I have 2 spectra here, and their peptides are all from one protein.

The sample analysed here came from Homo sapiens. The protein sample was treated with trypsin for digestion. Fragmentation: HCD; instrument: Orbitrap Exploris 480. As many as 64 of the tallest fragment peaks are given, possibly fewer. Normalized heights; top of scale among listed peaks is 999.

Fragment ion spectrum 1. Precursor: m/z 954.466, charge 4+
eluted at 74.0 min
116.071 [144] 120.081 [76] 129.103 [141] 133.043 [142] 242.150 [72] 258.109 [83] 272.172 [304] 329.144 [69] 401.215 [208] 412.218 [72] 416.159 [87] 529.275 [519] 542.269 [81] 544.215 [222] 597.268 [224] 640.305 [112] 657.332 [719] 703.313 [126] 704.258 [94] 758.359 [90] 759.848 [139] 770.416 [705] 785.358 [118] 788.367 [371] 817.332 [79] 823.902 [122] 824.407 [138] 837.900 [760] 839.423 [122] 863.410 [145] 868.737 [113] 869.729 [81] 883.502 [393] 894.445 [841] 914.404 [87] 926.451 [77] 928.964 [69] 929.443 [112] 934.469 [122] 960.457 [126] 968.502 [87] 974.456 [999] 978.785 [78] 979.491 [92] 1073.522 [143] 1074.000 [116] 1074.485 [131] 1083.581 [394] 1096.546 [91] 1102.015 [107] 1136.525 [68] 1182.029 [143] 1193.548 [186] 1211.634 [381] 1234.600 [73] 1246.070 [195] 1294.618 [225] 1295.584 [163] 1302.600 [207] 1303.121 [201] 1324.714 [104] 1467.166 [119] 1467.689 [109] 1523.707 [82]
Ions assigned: 116.071 y(1) +P; 272.172 y(2) +R; 401.215 y(3) +E; 529.275 y(4) +Q; 657.332 y(5) +Q; 770.416 y(6) +L; 883.502 y(7) +L; 1083.581 y(9) +EA; 1211.634 y(10) +Q; 1324.714 y(11) +L; 934.469 y(16)++; 412.218 b(4); 1193.548 b(12); 597.268 b(12)++; 703.313 b(14)++ +PD; 759.848 b(15)++ +L; 788.367 b(16)++ +G; 837.900 b(17)++ +V; 894.445 b(18)++ +L; 974.456 b(19)++ +C[Carbamidomethyl]; 1073.522 b(21)++ +PT; 1102.015 b(22)++ +G; 1182.029 b(23)++ +C[Carbamidomethyl]; 1246.070 b(24)++ +Q; 1302.600 b(25)++ +L; 868.737 b(25)+++; 640.305 y(5)-NH3; 1303.121 y(23)-NH3++; 242.150 internal-QL; 258.109 internal-QE; 329.144 internal-QEA; 416.159 internal-C[Carbamidomethyl]PTG; 542.269 internal-QQER; 544.215 internal-PTGC[Carbamidomethyl]Q; 133.043 imm C(cam)
Peptide candidates: {"KAPDAGGC[Carbamidomethyl]LHADPDLGVLC[Carbamidomethyl]PTGC[Carbamidomethyl]QLQEALLQQERP": "99%"}

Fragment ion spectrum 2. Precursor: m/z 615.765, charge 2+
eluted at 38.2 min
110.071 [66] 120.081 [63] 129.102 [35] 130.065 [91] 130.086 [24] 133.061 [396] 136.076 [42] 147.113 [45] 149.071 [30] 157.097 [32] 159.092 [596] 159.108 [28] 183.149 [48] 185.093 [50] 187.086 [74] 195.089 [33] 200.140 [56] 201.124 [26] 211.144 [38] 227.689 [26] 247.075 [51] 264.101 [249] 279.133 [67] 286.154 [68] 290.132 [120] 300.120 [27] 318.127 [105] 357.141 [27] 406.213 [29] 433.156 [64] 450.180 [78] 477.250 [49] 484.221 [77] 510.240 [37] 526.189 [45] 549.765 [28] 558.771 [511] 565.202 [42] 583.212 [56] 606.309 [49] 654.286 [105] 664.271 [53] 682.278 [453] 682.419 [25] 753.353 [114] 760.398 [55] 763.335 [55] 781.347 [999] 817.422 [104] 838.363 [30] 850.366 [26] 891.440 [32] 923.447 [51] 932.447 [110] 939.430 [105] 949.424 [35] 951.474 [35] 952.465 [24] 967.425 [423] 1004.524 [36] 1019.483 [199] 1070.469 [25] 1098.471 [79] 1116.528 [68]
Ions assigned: 133.061 y(1) +N; 264.101 y(2) +M; 450.180 y(3) +W; 195.089 b(2) +HG; 526.189 b(5) +TDD; 583.212 b(6) +G; 682.278 b(7) +V; 781.347 b(8) +V; 967.425 b(9) +W; 484.221 b(9)++; 1098.471 b(10) +M; 247.075 y(2)-NH3; 433.156 y(3)-NH3; 565.202 b(6)-H2O; 664.271 b(7)-H2O; 763.335 b(8)-H2O; 949.424 b(9)-H2O; 654.286 a(7); 753.353 a(8); 939.430 a(9); 1070.469 a(10); 129.102 internal-GV-CO; 157.097 internal-GV; 286.154 internal-VW; 290.132 internal-WM-CO; 318.127 internal-WM; 110.071 imm H; 159.092 imm W
Peptide candidates: {"HGTDDGVVWMN": "99%"}

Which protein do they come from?
Fibrinogen beta chain (FGB, P02675).

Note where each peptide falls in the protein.
KAPDAGGCLHADPDLGVLCPTGCQLQEALLQQERP (88-122), HGTDDGVVWMN (459-469).

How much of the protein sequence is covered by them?
46/491 residues (9%).